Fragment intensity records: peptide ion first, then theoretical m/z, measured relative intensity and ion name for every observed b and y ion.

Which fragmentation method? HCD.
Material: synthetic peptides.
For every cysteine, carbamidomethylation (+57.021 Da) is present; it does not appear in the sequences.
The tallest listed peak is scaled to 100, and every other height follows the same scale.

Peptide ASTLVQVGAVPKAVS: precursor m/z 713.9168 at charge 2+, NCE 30
```text
(106.0499, 1) "y1"
(159.0764, 2) "b2"
(205.1183, 3) "y2"
(260.1241, 9) "b3"
(373.2082, 26) "b4"
(404.2504, 4) "y4"
(472.2766, 17) "b5"
(501.3031, 100) "y5"
(611.8613, 2) "b13^2+"
(671.4086, 6) "y7"
(699.4036, 9) "b7"
(728.4301, 33) "y8"
(756.4250, 2) "b8"
(827.4985, 22) "y9"
(926.5306, 5) "b10"
(955.5571, 18) "y10"
(1054.6255, 11) "y11"
(1167.7096, 2) "y12"
(1222.7155, 3) "b13"
```

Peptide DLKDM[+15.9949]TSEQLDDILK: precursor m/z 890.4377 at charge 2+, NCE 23
```text
(147.1128, 17) "y1"
(229.1183, 4) "b2"
(260.1969, 26) "y2"
(357.2133, 9) "b3"
(373.2809, 20) "y3"
(472.2402, 19) "b4"
(488.3079, 28) "y4"
(603.3348, 13) "y5"
(619.2756, 13) "b5"
(704.3008, 13) "b12^2+"
(716.4189, 9) "y6"
(720.3232, 9) "b6"
(760.8429, 9) "b13^2+"
(776.3821, 72) "y13^2+"
(807.3553, 4) "b7"
(817.3849, 6) "b14^2+"
(832.9242, 100) "y14^2+"
(844.4775, 13) "y7"
(936.3979, 9) "b8"
(973.5201, 7) "y8"
(1060.5521, 15) "y9"
(1064.4564, 6) "b9"
(1161.5997, 11) "y10"
(1177.5405, 7) "b10"
(1292.5675, 13) "b11"
(1308.6351, 11) "y11"
(1407.5944, 11) "b12"
(1423.6621, 26) "y12"
(1520.6785, 7) "b13"
(1633.7626, 7) "b14"
```

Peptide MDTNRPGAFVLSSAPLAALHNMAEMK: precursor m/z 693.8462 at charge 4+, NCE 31
```text
(147.1128, 12) "y1"
(247.0747, 13) "b2"
(278.1533, 24) "y2"
(407.1959, 5) "y3"
(430.6913, 5) "y7^2+"
(442.5617, 7) "y12^3+"
(466.2407, 2) "y13^3+"
(478.2330, 7) "y4"
(495.7267, 34) "b9^2+"
(522.7519, 5) "y9^2+"
(545.2609, 25) "b10^2+"
(558.2704, 12) "y10^2+"
(601.8030, 8) "b11^2+"
(609.2735, 6) "y5"
(614.8125, 5) "y11^2+"
(618.2664, 8) "b5"
(645.3190, 3) "b12^2+"
(663.3389, 100) "y12^2+"
(698.8574, 21) "y13^2+"
(723.3164, 16) "y6"
(742.3734, 25) "y14^2+"
(772.3406, 2) "b7"
(785.8895, 50) "y15^2+"
(809.0875, 1) "y23^3+"
(842.4315, 33) "y16^2+"
(842.7700, 7) "y24^3+"
(860.3753, 30) "y7"
(881.1124, 6) "y25^3+"
(891.9657, 2) "y17^2+"
(973.4594, 19) "y8"
(990.4462, 53) "b9"
(1025.5305, 1) "b20^2+"
(1044.4965, 23) "y9"
(1089.5146, 37) "b10"
(1115.5336, 20) "y10"
(1202.5986, 5) "b11"
(1228.6177, 6) "y11"
(1289.6307, 1) "b12"
(1325.6704, 27) "y12"
```

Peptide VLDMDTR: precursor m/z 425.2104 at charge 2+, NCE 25
```text
(175.1190, 1) "y1"
(213.1598, 20) "b2"
(276.1666, 22) "y2"
(328.1867, 5) "b3"
(375.6762, 3) "y6^2+"
(391.1936, 3) "y3"
(522.2341, 13) "y4"
(637.2610, 100) "y5"
(750.3451, 27) "y6"
```

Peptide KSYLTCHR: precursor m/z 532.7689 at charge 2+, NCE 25
```text
(175.1190, 25) "y1"
(216.1343, 10) "b2"
(425.2054, 15) "y6^2+"
(468.7214, 50) "y7^2+"
(472.2085, 10) "y3"
(573.2562, 40) "y4"
(686.3403, 25) "y5"
(849.4036, 50) "y6"
(890.4189, 15) "b7"
(936.4356, 100) "y7"
```

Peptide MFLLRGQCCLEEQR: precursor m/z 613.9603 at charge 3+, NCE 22
```text
(175.1190, 1) "y1"
(279.1162, 28) "b2"
(303.1775, 3) "y2"
(392.2002, 6) "b3"
(417.6924, 1) "y6^2+"
(423.7364, 2) "b7^2+"
(432.2201, 4) "y3"
(497.7077, 3) "y7^2+"
(503.7517, 2) "b8^2+"
(561.2627, 12) "y4"
(583.7670, 2) "b9^2+"
(640.3090, 2) "b10^2+"
(661.3854, 2) "b5"
(668.2983, 11) "y10^2+"
(674.3468, 7) "y5"
(704.8303, 2) "b11^2+"
(724.8403, 33) "y11^2+"
(781.3823, 100) "y12^2+"
(834.3774, 5) "y6"
(854.9165, 45) "y13^2+"
(994.4081, 2) "y7"
```

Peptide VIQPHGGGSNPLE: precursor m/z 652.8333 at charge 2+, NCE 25
```text
(148.0604, 8) "y1"
(213.1598, 20) "b2"
(261.1445, 4) "y2"
(341.2183, 20) "b3"
(358.1973, 70) "y3"
(472.2402, 3) "y4"
(474.2383, 42) "b10^2+"
(522.7647, 94) "b11^2+"
(546.7571, 10) "y11^2+"
(575.3300, 3) "b5"
(579.3067, 20) "b12^2+"
(603.2991, 3) "y12^2+"
(632.3515, 1) "b6"
(689.3729, 1) "b7"
(730.3366, 2) "y8"
(746.3944, 2) "b8"
(833.4265, 4) "b9"
(867.3955, 4) "y9"
(947.4694, 100) "b10"
(964.4483, 27) "y10"
(1044.5221, 1) "b11"
(1092.5068, 9) "y11"
(1157.6062, 3) "b12"
```

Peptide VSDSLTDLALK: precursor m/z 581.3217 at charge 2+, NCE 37
```text
(147.1128, 35) "y1"
(187.1077, 73) "b2"
(260.1969, 45) "y2"
(302.1347, 14) "b3"
(331.2340, 61) "y3"
(389.1667, 9) "b4"
(444.3181, 65) "y4"
(559.3450, 35) "y5"
(660.3926, 100) "y6"
(773.4767, 40) "y7"
(860.5088, 58) "y8"
(975.5357, 66) "y9"
(1062.5677, 83) "y10"
```

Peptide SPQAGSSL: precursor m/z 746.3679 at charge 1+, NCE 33
```text
(185.0921, 33) "b2"
(219.1339, 20) "y2"
(306.1660, 6) "y3"
(313.1506, 81) "b3"
(384.1878, 100) "b4"
(434.2245, 23) "y5"
(441.2092, 50) "b5"
(528.2413, 40) "b6"
(562.2831, 13) "y6"
(615.2733, 9) "b7"
(659.3359, 36) "y7"
```

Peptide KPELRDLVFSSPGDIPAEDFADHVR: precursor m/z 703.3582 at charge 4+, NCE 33
```text
(175.1190, 20) "y1"
(206.1268, 2) "y3^2+"
(226.1550, 4) "b2"
(247.1414, 1) "b6^3+"
(263.6403, 1) "y4^2+"
(274.1874, 6) "y2"
(355.1976, 13) "b3"
(370.2085, 3) "b6^2+"
(372.6930, 6) "y6^2+"
(411.2463, 28) "y3"
(430.2065, 3) "y7^2+"
(476.2847, 9) "b8^2+"
(494.7278, 4) "y8^2+"
(513.5793, 6) "y14^3+"
(526.2732, 12) "y4"
(530.2463, 5) "y9^2+"
(549.8190, 10) "b9^2+"
(578.7727, 65) "y10^2+"
(593.3350, 12) "b10^2+"
(597.3104, 19) "y5"
(635.3148, 4) "y11^2+"
(636.8510, 28) "b11^2+"
(713.8881, 7) "b13^2+"
(721.3389, 2) "y13^2+"
(739.4097, 4) "b6"
(744.3787, 23) "y6"
(762.3865, 8) "b21^3+"
(769.8654, 7) "y14^2+"
(771.4016, 100) "b14^2+"
(827.9436, 21) "b15^2+"
(852.4938, 3) "b7"
(859.4057, 24) "y7"
(951.5622, 9) "b8"
(988.4483, 24) "y8"
(1059.4854, 22) "y9"
(1098.6306, 5) "b9"
(1156.5382, 44) "y10"
(1185.6626, 2) "b10"
(1272.6947, 3) "b11"
```

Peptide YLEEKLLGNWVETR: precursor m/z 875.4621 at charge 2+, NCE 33
```text
(175.1190, 9) "y1"
(276.1666, 28) "y2"
(277.1547, 40) "b2"
(405.2092, 12) "y3"
(406.1973, 23) "b3"
(504.2776, 9) "y4"
(535.2399, 15) "b4"
(608.3458, 14) "y10^2+"
(663.3348, 9) "b5"
(672.8671, 10) "y11^2+"
(673.3611, 4) "b11^2+"
(690.3569, 12) "y5"
(737.3884, 8) "y12^2+"
(737.8824, 5) "b12^2+"
(776.4189, 31) "b6"
(793.9305, 7) "y13^2+"
(804.3999, 13) "y6"
(861.4213, 100) "y7"
(889.5029, 12) "b7"
(946.5244, 2) "b8"
(974.5054, 95) "y8"
(1087.5895, 80) "y9"
(1215.6844, 24) "y10"
(1344.7271, 15) "y11"
(1345.7151, 7) "b11"
(1473.7697, 16) "y12"
(1474.7577, 9) "b12"
```